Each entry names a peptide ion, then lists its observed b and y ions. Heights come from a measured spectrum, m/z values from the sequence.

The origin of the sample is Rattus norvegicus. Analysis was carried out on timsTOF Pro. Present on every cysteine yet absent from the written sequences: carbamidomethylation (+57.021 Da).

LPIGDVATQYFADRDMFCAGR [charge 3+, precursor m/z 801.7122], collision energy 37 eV
324.228 88 b3
381.250 79 b4
496.277 50 b5
595.345 80 b6
610.277 48 y5
666.382 82 b7
869.377 72 y14++
904.896 49 y15++
954.430 100 y16++
1011.943 82 y17++
1040.454 94 y18++
1096.996 34 y19++
1391.684 25 b13

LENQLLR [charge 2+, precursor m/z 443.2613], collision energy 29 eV
288.203 33 y2
401.287 29 y3
529.346 39 y4
598.320 23 b5
643.389 100 y5
772.431 57 y6

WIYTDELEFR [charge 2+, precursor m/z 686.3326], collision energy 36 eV
463.234 56 b3
564.314 100 y4
693.357 36 y5
808.384 86 y6
909.431 29 y7
921.435 51 b7
1072.495 83 y8

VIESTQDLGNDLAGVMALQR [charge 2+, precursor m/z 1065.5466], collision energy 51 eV
303.178 22 y2
342.202 30 b3
416.262 33 y3
429.234 24 b4
487.299 53 y4
530.282 16 b5
618.339 93 y5
658.341 17 b6
717.408 19 y6
773.368 44 b7
774.429 100 y7
845.466 83 y8
886.452 48 b8
943.473 15 b9
958.550 21 y9
1057.516 2 b10
1073.577 11 y10
1172.543 4 b11
1187.620 19 y11
1244.642 29 y12
1285.627 8 b12
1356.664 10 b13
1357.726 17 y13
1413.686 10 b14
1472.753 13 y14
1512.754 10 b15
1600.811 6 y15
1643.795 3 b16
1701.859 6 y16

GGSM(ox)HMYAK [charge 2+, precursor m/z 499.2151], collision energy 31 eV
381.213 64 y3
512.254 59 y4
649.313 89 y5
780.280 100 b7
796.348 11 y6
851.317 46 b8
883.380 31 y7

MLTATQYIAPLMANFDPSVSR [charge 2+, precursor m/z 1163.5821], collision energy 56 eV
518.264 77 b5
545.304 100 y5
646.323 55 b6
809.386 60 b7
921.442 54 y8
922.470 43 b8
992.480 24 y9
993.507 67 b9
1123.520 53 y10
1236.604 57 y11
1333.657 31 y12
1334.685 13 b12
1404.694 14 y13
1405.722 28 b13
1517.778 46 y14
1680.841 31 y15

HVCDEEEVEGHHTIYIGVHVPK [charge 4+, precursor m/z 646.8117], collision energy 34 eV
237.135 61 b2
343.234 65 y3
512.192 67 b4
632.364 66 y11++
636.383 66 y6
641.235 36 b5
729.789 97 b12++
749.467 56 y7
770.277 37 b6
780.313 50 b13++
793.926 18 y14++
836.855 100 b14++
843.460 49 y15++
899.320 37 b7
912.530 53 y8
1003.439 53 b17++
1094.537 69 y19++

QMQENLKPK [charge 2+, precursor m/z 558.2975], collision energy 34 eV
244.166 95 y2
372.261 88 y3
485.345 79 y4
599.388 67 y5
728.430 100 y6
744.334 52 b6
856.489 58 y7
987.529 59 y8

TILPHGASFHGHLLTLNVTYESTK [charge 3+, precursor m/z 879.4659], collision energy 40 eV
314.153 81 y5++
328.223 69 b3
335.193 61 y3
562.335 77 b5
627.298 20 y5
628.320 100 b12++
684.862 53 b13++
690.393 43 b7
741.404 74 b14++
759.912 47 y13++
791.928 78 b15++
930.486 33 y16++
955.026 53 b18++
1038.031 45 y19++
1061.553 22 b10
1106.561 39 y20++
1155.087 55 y21++
1155.589 53 y10
1211.629 66 y22++
1255.633 8 b12
1268.673 46 y11
1381.757 8 y12

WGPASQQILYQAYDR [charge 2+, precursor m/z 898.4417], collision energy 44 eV
412.198 100 b4
524.246 32 y4
627.289 31 b6
652.305 62 y5
755.347 75 b7
815.368 44 y6
868.431 32 b8
928.452 29 y7
981.515 36 b9
1041.536 13 y8
1169.595 53 y9
1384.686 51 y11
1552.775 7 y13

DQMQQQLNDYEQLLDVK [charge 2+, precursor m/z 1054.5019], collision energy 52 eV
244.093 64 b2
246.181 31 y2
361.208 100 y3
375.133 55 b3
474.292 61 y4
503.192 38 b4
587.376 66 y5
631.250 57 b5
715.435 32 y6
759.309 60 b6
844.477 52 y7
872.393 49 b7
986.436 32 b8
1007.541 34 y8
1101.463 14 b9
1122.568 28 y9
1236.611 32 y10
1264.526 17 b10
1349.695 29 y11
1477.753 17 y12
1521.627 16 b12
1605.812 20 y13
1634.712 20 b13

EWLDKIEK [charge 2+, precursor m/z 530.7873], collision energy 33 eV
276.155 85 y2
316.129 100 b2
389.239 56 y3
517.334 42 y4
632.361 60 y5
745.445 71 y6
785.419 37 b6

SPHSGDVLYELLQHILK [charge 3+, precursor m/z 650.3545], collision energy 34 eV
322.151 100 b3
466.204 56 b5
478.727 72 b9++
510.340 29 y4
578.840 59 y9++
581.231 12 b6
638.398 74 y5
680.300 55 b7
751.482 77 y6
770.940 42 y13++
793.384 7 b8
864.567 7 y7
993.609 79 y8
1085.490 43 b10

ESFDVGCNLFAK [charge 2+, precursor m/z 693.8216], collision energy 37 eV
218.150 32 y2
364.150 27 b3
365.218 46 y3
478.302 59 y4
479.177 21 b4
592.345 73 y5
635.267 33 b6
752.376 55 y6
809.397 63 y7
908.466 56 y8
909.341 39 b8
1023.493 100 y9
1170.561 17 y10